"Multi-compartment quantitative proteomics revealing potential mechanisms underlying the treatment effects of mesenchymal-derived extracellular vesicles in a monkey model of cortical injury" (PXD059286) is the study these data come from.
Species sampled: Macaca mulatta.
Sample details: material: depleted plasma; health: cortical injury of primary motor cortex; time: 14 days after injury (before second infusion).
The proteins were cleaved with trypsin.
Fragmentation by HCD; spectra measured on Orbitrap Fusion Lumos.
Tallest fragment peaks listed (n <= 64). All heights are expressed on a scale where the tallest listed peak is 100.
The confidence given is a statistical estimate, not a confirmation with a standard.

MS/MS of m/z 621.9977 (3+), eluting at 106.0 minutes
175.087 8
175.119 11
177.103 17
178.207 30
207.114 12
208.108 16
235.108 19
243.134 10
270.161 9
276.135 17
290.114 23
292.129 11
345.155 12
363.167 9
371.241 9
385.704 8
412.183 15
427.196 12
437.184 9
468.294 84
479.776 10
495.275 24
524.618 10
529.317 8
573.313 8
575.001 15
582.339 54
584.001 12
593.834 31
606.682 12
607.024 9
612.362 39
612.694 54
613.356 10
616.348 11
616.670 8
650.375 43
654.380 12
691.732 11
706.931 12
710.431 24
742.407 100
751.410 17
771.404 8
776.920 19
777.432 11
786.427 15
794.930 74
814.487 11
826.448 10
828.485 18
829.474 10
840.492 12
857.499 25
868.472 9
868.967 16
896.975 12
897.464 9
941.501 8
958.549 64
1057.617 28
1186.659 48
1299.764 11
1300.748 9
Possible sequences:
  AGFSW(ox)IEVTFKNPPVR (90%)
Modifications: oxidation on W5 | Molecular formula: C88H130N22O23 | Explained intensity: 61% | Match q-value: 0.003 | Measured neutral mass: 1862.971 Da
Peak identities: 175.119 (y1) | 207.114 (internal-FS-CO) | 235.108 (internal-FS) | 243.134 (internal-IE) | 276.135 (b3) | 290.114 (internal-SW(ox)) | 292.129 (internal-GFS) | 345.155 (b4-H2O) | 363.167 (b4) | 371.241 (y3) | 437.184 (internal-FSW(ox)) | 468.294 (y4) | 479.776 (y8^2) | 529.317 (y9^2) | 582.339 (y5) | 593.834 (y10^2) | 650.375 (y11^2) | 710.431 (y6) | 742.407 (y12-H2O^2) | 751.410 (y12^2) | 794.930 (y13^2) | 857.499 (y7) | 868.472 (y14^2) | 868.967 (y14^2 13C) | 896.975 (y15^2) | 958.549 (y8) | 1057.617 (y9) | 1186.659 (y10)